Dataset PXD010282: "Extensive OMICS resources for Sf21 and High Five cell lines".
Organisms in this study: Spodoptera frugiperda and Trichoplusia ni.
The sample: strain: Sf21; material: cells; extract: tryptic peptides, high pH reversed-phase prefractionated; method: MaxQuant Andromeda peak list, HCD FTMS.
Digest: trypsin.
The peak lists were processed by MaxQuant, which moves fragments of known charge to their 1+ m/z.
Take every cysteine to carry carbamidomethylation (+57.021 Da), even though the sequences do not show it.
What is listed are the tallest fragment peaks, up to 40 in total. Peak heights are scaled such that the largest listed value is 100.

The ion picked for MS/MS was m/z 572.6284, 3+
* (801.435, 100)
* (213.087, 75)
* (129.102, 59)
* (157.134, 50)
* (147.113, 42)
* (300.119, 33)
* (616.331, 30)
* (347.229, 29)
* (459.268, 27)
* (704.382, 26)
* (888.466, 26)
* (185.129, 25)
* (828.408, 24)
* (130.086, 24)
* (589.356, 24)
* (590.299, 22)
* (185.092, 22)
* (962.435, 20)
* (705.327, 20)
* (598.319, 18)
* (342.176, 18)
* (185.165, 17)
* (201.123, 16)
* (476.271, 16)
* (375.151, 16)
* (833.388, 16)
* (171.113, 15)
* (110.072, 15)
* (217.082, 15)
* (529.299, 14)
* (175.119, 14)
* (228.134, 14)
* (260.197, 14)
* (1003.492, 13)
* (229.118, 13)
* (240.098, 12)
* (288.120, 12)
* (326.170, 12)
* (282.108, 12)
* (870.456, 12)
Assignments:
m/z 147.113: y1
m/z 260.197: y2
m/z 347.229: y3
m/z 476.271: y4
m/z 589.356: y5
m/z 704.382: y6
m/z 801.435: y7
m/z 888.466: y8
m/z 1003.492: y9
m/z 529.299: b5
m/z 616.331: b6
m/z 828.408: b8
m/z 129.102: y1-H2O
m/z 130.086: y1-NH3
m/z 870.456: y8-H2O
m/z 598.319: b6-H2O
m/z 185.092: SP internal
m/z 201.123: IS internal
m/z 213.087: PD internal
m/z 217.082: SE internal
m/z 229.118: DL internal
m/z 282.108: SPD-H2O internal
m/z 288.120: SEA internal
m/z 300.119: SPD internal
m/z 326.170: PDL internal
m/z 375.151: SEAS internal
Best hit: KISEASPDSPDLESLK
Estimated confidence: 99%
Theoretical neutral mass: 1714.8625 Da | Precursor error: +0.5 ppm | Share of listed intensity explained: 71% | Backbone bonds with an ion: 11 of 15 | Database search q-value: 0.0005 | Neutral mass: 1714.863 Da | Residues whose order the peaks leave open: K1-A5